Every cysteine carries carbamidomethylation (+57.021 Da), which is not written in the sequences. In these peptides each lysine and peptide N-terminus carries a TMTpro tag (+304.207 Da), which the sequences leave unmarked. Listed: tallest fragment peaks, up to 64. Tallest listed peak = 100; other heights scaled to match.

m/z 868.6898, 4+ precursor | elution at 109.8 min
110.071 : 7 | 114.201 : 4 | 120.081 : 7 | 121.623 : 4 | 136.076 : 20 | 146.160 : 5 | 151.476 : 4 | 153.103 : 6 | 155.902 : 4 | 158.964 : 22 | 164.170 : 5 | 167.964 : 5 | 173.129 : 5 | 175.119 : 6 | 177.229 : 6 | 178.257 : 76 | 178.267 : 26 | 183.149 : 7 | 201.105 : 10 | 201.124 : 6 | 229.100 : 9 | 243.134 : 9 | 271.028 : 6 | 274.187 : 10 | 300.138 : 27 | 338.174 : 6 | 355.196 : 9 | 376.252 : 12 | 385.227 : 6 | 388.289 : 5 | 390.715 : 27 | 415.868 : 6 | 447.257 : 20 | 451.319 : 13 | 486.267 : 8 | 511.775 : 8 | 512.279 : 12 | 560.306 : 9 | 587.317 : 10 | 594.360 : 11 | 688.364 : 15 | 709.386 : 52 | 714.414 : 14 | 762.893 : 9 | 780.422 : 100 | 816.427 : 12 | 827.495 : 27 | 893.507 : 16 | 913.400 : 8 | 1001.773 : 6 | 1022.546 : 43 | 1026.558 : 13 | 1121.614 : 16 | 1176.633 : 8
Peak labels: 175.119: y1, 274.187: y2, 913.400: y16++, 376.252: b1, 594.360: b3, 709.386: b4, 780.422: b5, 893.507: b6, 1022.546: b7, 1121.614: b8, 486.267: y4-H2O, 587.317: y5-CH4SO, 688.364: y6-CH4SO, 816.427: y7-CH4SO, 1026.558: y9-CH4SO, 300.138: internal-PMA, 120.081: imm(F)
Best hit: AFADALEVIPMALSENSGM(+15.99)NPIQTM(+15.99)TEVR
ID confidence: 55%
Not ruled out: AFADALEVIPM(+15.99)ALSENSGMNPIQTM(+15.99)TEVR - 20%; AFADALEVIPM(+15.99)ALSENSGM(+15.99)NPIQTMTEVR - 15%
The fragments leave the site open.
Protein match: T-complex protein 1 subunit epsilon (Cct5, P80316); Position in protein: 450-478; Protein's organism: Mus musculus

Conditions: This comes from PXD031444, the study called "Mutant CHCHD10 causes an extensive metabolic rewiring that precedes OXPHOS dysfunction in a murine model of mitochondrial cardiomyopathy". This sample is of Mus musculus origin. Recorded for this sample: material: heart. Digestion: trypsin. Data were collected with HCD fragmentation on Orbitrap Fusion Lumos.